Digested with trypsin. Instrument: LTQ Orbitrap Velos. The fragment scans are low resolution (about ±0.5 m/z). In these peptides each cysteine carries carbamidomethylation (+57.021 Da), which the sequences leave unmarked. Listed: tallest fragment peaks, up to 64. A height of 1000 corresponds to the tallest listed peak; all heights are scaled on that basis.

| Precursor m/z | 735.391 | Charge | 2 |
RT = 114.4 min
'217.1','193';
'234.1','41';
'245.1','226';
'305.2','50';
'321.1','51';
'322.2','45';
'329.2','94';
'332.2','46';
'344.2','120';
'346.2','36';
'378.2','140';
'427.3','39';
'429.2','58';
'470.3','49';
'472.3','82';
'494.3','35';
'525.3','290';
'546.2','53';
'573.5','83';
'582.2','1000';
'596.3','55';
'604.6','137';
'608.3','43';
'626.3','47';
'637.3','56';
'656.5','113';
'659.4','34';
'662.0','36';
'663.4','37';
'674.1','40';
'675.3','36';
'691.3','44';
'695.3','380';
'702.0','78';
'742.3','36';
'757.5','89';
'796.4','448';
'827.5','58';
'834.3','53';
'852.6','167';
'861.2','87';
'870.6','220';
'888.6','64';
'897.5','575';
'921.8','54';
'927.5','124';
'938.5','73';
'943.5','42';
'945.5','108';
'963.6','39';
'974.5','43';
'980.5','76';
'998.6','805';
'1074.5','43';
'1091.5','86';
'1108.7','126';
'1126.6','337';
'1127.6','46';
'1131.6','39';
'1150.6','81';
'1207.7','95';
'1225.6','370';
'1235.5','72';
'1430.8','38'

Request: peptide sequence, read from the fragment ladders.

Precursor m/z 735.391 at 2+ works out to 1468.767 Da neutral mass.

Here is the y series, read from the C-terminus and starting from water plus a proton (19.018):
y2 234.1: +215.1 = a gap that may be K/Q + S, or N + T (this step gives no order)
y3 321.1: +87.0 = S
y4 378.2: +57.1 = G
y5 525.3: +147.1 = F
y6 582.2: +56.9 = G
y7 695.3: +113.1 = L/I
y8 796.4: +101.1 = T
y9 897.5: +101.1 = T
y10 998.6: +101.1 = T
y11 1126.6: +128.0 = K/Q
y12 1225.6: +99.0 = V
Last y ion to MH+: 244.2 = a gap that may be D + E, or F + P, or L/I + M, or M(+15.99) + P (this step gives no order)

Take a proton (1.007) as the start and read the b series from the N-terminus:
b2 245.1: +244.1 = a gap that may be D + E, or F + P, or L/I + M, or M(+15.99) + P (this step gives no order)
b3 344.2: +99.1 = V
b4 472.3: +128.1 = K/Q
b5 573.5: +101.2 = T
b 945.5: +372.0 = tentatively W + W

Reading, N- to C-terminus: [244.1 Da]V(K/Q)TTTLGFGS[215.1 Da] (unresolved stretches are given as masses). Each L may be isoleucine.

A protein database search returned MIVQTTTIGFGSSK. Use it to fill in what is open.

244.1 = MI (calculated 244.125)
215.1 = SK (calculated 215.127)
Whole peptide: calculated 1468.760 Da, measured 1468.767.

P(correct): 99%
Peaks accounted for: 234.1 is y2 | 321.1 is y3 | 378.2 is y4 | 525.3 is y5 | 582.2 is y6 | 695.3 is y7 | 796.4 is y8 | 897.5 is y9 | 998.6 is y10 | 1126.6 is y11 | 1225.6 is y12 | 245.1 is b2 | 344.2 is b3 | 472.3 is b4 | 573.5 is b5 | 945.5 is b9 | 980.5 is y10-H2O | 1207.7 is y12-H2O | 604.6 is y12-H2O 2+ | 757.5 is b7-H2O | 870.6 is b8-H2O | 927.5 is b9-H2O | 1074.5 is b10-H2O | 1131.6 is b11-H2O | 217.1 is a2 or y2-NH3 | 1127.6 is y11 M+1